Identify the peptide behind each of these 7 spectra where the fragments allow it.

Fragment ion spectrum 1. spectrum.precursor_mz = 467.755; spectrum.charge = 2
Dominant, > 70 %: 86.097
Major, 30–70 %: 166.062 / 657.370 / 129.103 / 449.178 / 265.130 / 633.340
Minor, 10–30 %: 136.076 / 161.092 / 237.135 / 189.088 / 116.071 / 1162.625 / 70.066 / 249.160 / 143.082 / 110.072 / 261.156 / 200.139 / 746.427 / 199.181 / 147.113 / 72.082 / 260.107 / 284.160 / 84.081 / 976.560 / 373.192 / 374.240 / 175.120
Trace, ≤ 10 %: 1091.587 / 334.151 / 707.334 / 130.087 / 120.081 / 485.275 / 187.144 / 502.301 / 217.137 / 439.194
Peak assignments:
84.081  immonium K-NH3
86.097  immonium L/I
129.103  y_1-H2O
130.087  y_1-NH3
147.113  y_1
161.092  a_2
189.088  b_2
261.156  y_2
284.160  b_3-H2O
373.192  int(IMQ)
374.240  y_3
485.275  y_4-NH3
502.301  y_4
633.340  y_5
746.427  y_6
ID: STIMQLNK
Posterior probability: 0.99
Modified residues: none; Share of listed intensity explained: 41%; Protein match: Pyruvate carboxylase (SMACR_05967, A0A8S8ZUM7); Species: Sordaria macrospora

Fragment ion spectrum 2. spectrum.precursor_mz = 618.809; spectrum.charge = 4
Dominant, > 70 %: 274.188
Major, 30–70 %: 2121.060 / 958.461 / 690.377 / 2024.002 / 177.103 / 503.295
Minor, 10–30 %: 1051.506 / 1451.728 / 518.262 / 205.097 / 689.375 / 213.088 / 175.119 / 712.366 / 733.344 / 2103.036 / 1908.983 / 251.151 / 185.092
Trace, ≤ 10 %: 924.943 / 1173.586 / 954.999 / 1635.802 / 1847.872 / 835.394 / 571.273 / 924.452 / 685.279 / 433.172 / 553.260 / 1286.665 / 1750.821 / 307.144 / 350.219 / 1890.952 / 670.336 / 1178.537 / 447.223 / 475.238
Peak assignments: no ion series assigned
ID: none found

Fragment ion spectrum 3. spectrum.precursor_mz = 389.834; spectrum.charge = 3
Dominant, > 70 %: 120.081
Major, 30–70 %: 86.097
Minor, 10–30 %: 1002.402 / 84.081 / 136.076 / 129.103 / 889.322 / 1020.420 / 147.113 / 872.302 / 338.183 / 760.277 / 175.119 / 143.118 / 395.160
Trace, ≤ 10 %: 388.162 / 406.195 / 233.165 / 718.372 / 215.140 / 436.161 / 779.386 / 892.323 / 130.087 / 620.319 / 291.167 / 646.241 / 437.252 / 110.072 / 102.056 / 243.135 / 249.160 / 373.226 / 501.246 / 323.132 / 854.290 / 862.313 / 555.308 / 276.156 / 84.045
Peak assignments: no ion series assigned
ID: no reliable match

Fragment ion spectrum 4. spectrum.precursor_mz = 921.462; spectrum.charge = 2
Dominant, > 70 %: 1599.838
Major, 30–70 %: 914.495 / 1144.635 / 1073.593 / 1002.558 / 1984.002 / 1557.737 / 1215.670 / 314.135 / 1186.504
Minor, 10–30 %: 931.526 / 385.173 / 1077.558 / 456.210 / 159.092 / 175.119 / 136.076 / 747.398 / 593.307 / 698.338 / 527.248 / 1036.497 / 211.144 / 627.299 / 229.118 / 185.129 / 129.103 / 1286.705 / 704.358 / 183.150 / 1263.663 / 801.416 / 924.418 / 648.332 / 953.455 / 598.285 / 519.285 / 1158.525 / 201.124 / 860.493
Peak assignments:
129.103  y_1-H2O
136.076  immonium Y
159.092  immonium W
201.124  a_2
229.118  b_2
704.358  y_7
914.495  y_9
1077.558  y_10
1263.663  y_12
ID: VEWYSVYPIGQGISDK at M+1
Posterior probability: 0.90
Modified residues: none; Share of listed intensity explained: 19%; Protein match: Phenol 2-monooxygenase (SMACR_06784, A0A8S8ZNQ0); Species: Sordaria macrospora

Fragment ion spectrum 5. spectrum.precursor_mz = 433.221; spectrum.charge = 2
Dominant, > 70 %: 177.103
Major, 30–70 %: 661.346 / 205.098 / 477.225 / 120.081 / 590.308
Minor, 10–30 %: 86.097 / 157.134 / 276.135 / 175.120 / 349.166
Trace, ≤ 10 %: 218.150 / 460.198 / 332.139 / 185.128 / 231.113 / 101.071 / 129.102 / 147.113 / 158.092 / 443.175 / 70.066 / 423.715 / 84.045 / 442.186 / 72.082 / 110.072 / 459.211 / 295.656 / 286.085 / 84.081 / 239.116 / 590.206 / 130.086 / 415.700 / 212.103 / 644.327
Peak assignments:
84.045  immonium Q-NH3
86.097  immonium L/I
101.071  immonium Q
120.081  immonium F
157.134  int(AI-CO)
158.092  y_1-NH3
175.120  y_1
177.103  a_2
185.128  int(AI)
205.098  b_2
276.135  b_3
295.656  y_4++
332.139  y_2-NH3
349.166  y_2
459.211  y_3-H2O
460.198  y_3-NH3
477.225  y_3
590.308  y_4
661.346  y_5
ID: GFAIQC(+71.04)R
Posterior probability: 0.90
Modified residues: propionamide on C6; Share of listed intensity explained: 93%; Protein match: Pyruvate carboxylase (SMACR_05967, A0A8S8ZUM7); Species: Sordaria macrospora

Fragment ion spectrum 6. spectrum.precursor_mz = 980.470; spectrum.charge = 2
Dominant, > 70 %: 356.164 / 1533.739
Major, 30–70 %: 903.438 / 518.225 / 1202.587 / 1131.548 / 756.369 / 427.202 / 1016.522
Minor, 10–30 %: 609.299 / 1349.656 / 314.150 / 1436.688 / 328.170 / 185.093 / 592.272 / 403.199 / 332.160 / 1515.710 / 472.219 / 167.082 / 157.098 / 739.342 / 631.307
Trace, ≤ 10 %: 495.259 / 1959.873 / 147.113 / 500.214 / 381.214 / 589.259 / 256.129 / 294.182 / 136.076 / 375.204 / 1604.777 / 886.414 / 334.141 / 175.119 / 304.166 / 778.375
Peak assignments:
147.113  y_1
157.098  int(PS-CO)
167.082  int(PS-H2O)
185.093  int(PS)
256.129  int(APS)
294.182  y_2
314.150  int(PSF-H2O)
328.170  a_3
332.160  int(PSF)
334.141  int(FAD)
356.164  b_3
381.214  y_3
403.199  int(APSF)
427.202  b_4
495.259  y_4
518.225  int(PSFAD)
592.272  y_5-NH3
609.299  y_5
631.307  int(PSFADI)
739.342  y_6-NH3
756.369  y_6
886.414  y_7-NH3
903.438  y_7
1016.522  y_8
1131.548  y_9
1202.587  y_10
1349.656  y_11
1436.688  y_12
1533.739  y_13
1604.777  y_14
ID: C(+39.99)VIAPSFADIFFNNSFK
Posterior probability: 0.70

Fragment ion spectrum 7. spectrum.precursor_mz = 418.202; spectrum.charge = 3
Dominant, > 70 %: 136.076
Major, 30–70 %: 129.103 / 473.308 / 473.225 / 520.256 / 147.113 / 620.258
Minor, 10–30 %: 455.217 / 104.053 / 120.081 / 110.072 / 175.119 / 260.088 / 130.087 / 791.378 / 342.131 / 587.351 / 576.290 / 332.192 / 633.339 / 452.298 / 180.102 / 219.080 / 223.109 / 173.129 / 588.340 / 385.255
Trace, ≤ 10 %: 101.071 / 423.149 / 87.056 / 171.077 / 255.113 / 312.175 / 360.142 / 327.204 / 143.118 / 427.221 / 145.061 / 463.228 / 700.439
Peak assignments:
101.071  immonium Q
104.053  immonium M
110.072  immonium H
129.103  y_1-H2O
130.087  y_1-NH3
147.113  y_1
332.192  y_3
342.131  b_3-H2O
360.142  b_3
455.217  b_4-H2O
463.228  y_4
473.225  b_4
520.256  y_5
620.258  b_5
633.339  y_6
ID: (+27.99)-HHGIM(+15.99)IGMGQK
Posterior probability: 0.85
Modified residues: formylation on the N-terminus and oxidation on M5; Share of listed intensity explained: 45%; Protein match: Actin (SMACR_04416, A0A8S8ZT67); Species: Sordaria macrospora

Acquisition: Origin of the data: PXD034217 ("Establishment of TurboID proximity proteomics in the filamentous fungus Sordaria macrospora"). Species: Sordaria macrospora. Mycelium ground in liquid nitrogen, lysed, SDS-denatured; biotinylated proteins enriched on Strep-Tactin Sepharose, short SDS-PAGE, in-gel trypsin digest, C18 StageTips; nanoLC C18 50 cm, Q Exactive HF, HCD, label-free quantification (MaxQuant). Proteolysis was carried out with trypsin. For these measurements the instrument was Q Exactive HF. Processing: isotope clusters collapsed and converted to charge 1; other peaks left as measured.